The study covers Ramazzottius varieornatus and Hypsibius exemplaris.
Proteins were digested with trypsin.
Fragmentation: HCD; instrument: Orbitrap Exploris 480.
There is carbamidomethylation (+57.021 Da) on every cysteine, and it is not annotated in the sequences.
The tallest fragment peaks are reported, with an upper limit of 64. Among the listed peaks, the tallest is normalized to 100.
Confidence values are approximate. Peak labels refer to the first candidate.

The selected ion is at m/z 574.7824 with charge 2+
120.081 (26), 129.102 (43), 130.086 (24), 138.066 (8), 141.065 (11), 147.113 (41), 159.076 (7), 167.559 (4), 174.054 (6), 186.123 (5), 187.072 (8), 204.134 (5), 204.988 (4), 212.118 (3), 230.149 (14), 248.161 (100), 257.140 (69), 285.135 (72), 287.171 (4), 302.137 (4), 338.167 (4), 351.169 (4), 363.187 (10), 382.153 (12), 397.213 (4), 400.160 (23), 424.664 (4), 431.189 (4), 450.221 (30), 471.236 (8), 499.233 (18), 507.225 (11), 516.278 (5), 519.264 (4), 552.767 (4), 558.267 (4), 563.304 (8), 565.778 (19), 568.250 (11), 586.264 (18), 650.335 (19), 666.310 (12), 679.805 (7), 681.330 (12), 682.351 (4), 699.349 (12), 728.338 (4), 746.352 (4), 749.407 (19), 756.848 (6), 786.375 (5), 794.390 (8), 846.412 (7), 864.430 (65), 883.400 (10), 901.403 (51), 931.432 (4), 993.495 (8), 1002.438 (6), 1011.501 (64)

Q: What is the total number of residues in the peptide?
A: It has 10 residues.

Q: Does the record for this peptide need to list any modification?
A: The answer is no.

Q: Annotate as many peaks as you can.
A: 147.113 y(1), 248.161 y(2), 363.187 y(3), 450.221 y(4), 563.304 y(5), 650.335 y(6), 749.407 y(7), 864.430 y(8), 1011.501 y(9), 285.135 b(2), 400.160 b(3), 499.233 b(4), 586.264 b(5), 699.349 b(6), 786.375 b(7), 901.403 b(8), 1002.438 b(9), 129.102 y(1)-H2O, 130.086 y(1)-NH3, 230.149 y(2)-H2O, 846.412 y(8)-H2O, 993.495 y(9)-H2O, 382.153 b(3)-H2O, 568.250 b(5)-H2O, 681.330 b(6)-H2O, 883.400 b(8)-H2O, 257.140 a(2), 471.236 a(4), 558.267 a(5), 565.778 precursor-H2O++, 302.137 internal DVS, 120.081 imm F

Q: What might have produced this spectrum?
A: HFDVSISDTK (prob. 0.99)

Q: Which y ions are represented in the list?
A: y1, y2, y3, y4, y5, y6, y7, y8 and y9.

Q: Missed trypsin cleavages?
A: Zero missed sites.

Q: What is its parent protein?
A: Uncharacterized protein (RvY_05121-1, A0A1D1UXI8, Ramazzottius varieornatus), residues 192 to 201.